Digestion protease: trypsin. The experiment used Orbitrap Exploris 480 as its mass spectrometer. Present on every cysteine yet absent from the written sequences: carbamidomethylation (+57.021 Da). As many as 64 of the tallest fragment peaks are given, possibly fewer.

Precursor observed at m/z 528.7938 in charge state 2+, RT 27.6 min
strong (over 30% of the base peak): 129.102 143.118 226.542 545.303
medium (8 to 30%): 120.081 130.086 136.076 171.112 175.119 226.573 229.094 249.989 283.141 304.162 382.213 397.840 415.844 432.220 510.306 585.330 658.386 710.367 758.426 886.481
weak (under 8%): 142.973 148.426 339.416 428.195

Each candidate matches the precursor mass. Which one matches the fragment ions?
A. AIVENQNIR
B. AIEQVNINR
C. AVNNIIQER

Which one? C, AVNNIIQER.

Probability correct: 0.99
Fragment matches:
mz,ion
143.118,a2
545.303,y4
886.481,y7
175.119,y1
171.112,b2
658.386,y5
304.162,y2
432.220,y3